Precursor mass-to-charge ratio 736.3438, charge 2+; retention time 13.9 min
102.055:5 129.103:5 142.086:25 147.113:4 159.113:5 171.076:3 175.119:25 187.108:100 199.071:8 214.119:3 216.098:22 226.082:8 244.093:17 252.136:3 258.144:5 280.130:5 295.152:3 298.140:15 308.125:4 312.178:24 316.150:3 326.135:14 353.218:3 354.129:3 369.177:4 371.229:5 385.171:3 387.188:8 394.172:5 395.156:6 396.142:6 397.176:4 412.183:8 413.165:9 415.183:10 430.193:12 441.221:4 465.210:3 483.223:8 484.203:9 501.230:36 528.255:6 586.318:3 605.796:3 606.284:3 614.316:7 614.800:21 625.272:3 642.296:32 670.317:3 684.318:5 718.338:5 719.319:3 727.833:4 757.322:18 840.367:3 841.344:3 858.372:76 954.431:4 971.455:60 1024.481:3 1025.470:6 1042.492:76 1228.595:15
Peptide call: NEK(+58.01)AITDNSEHR
Confidence in the match: favoured
Lower-ranked matches: none found
Measured neutral mass: 1470.673 Da
Assignments: imm. E 102.055; y1 175.119; a2 216.098; b2-H2O 226.082; b2 244.093; int(K(+58.01)A) 258.144; y2-NH3 295.152; int(EK(+58.01)-H2O) 298.140; y2 312.178; int(EK(+58.01)) 316.150; int(EK(+58.01)A-H2O) 369.177; int(K(+58.01)AI) 371.229; int(EK(+58.01)A) 387.188; b3-H2O 412.183; b3-NH3 413.165; b3 430.193; y3 441.221; b4-H2O 483.223; b4-NH3 484.203; b4 501.230; y4 528.255; a5 586.318; y10-H2O++ 605.796; y10-NH3++ 606.284; b5 614.316; y10++ 614.800; y5-NH3 625.272; y5 642.296; y11-H2O++ 670.317; parent-NH3++ 727.833; y6 757.322; y7-H2O 840.367; y7-NH3 841.344; y7 858.372; y8-NH3 954.431; y8 971.455; y9-H2O 1024.481; y9-NH3 1025.470; y9 1042.492; y10 1228.595

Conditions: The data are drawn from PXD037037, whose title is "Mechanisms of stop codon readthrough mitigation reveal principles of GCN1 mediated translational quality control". The study covers Caenorhabditis elegans and Homo sapiens. Proteolytic enzyme: trypsin. The instrument in this experiment was Q Exactive HF; ions were fragmented by HCD.